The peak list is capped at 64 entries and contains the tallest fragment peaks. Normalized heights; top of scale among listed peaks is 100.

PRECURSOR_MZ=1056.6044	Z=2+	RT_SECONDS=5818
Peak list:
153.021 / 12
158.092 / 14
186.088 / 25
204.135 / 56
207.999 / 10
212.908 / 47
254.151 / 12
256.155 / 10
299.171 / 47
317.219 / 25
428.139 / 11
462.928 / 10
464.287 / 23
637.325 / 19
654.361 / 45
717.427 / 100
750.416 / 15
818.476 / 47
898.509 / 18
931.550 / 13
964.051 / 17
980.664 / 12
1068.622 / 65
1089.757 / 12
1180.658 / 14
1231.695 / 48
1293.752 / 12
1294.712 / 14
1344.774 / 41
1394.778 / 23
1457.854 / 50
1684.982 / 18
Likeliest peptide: NALQNIILYHLTPGVFIGK isolated at M+1, probability 90%
Formula: C100H159N25O25; Calculated monoisotopic mass: 2110.1939 Da; Bonds covered: 13 of 18; From protein: Periostin (POSTN, Q15063); Protein positions: 557-575; Taxon: Homo sapiens; Measured neutral mass: 2111.194 Da (M+1 peak); Stretches of unproven order: N1-A2, N5-I6, P13-V15, G18-K19
What each peak is: a(2) at 158.092, b(2) at 186.088, y(2) at 204.135, internal PGV at 254.151, b(3) at 299.171, y(3) at 317.219, y(4) at 464.287, b(6)-NH3 at 637.325, b(6) at 654.361, y(7) at 717.427, b(7)-NH3 at 750.416, y(8) at 818.476, y(16)-NH3^2 at 898.509, y(9) at 931.550, y(10) at 1068.622, b(10) at 1180.658, y(11) at 1231.695, b(11) at 1293.752, y(12) at 1344.774, b(12) at 1394.778, y(13) at 1457.854, y(15) at 1684.982

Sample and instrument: Source organism: Homo sapiens. The sample: material: lung tissue; clinical group: adjacent non-malignant lung tissue; method: nanoLC-MS/MS, Q Exactive Plus, data-dependent, label-free. Digestion: trypsin. Fragmented using HCD.